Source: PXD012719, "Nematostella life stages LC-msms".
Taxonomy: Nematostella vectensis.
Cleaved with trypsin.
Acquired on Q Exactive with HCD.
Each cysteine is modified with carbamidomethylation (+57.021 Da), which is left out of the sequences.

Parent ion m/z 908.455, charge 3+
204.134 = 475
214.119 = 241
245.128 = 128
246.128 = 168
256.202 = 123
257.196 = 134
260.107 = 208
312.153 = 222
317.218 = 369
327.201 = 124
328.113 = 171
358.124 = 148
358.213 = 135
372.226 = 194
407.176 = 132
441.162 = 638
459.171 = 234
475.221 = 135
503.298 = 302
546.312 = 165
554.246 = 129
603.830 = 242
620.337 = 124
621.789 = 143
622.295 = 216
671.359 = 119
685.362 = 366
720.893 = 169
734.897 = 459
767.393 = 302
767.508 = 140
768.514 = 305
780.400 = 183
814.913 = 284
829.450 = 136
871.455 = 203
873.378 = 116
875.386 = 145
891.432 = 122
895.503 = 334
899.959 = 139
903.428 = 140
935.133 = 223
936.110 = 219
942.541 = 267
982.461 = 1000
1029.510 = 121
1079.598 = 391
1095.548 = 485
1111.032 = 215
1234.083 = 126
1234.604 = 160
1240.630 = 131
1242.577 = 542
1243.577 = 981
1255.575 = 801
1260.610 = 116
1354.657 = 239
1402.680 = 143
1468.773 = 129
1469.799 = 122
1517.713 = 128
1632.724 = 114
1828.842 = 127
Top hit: KKDTFFKPVDYVCISDNYWLGK [99%]
Mods: only the fixed ones; Formula: C128H187N29O35S; Matched intensity: 51%; Bonds covered: 15 of 21; Source protein: Peptidase M20 dimerisation domain-containing protein (NEMVEDRAFT_v1g183701, A7RZC0); Protein's organism: Nematostella vectensis; Measured neutral mass: 2722.343 Da; Residues whose order the peaks leave open: T4-F5, F6-K7, P8-V9, S15-D16, G21-K22
Marked peaks:
- y2, 204.134
- b2, 257.196
- VC internal, 260.107
- PVD internal, 312.153
- y3, 317.218
- b3, 372.226
- PVDY internal, 475.221
- y4, 503.298
- b9++, 546.312
- b10++, 603.830
- b5, 620.337
- b11++, 685.362
- b12++, 734.897
- y6, 780.400
- b13++, 814.913
- b14++, 871.455
- b7, 895.503
- y8, 982.461
- b17++, 1029.510
- y9, 1095.548
- b18++, 1111.032
- y20++, 1234.083
- y10, 1255.575
- b20++, 1260.610
- y11, 1354.657
- b12, 1468.773
- y12, 1517.713
- y13, 1632.724
- y15, 1828.842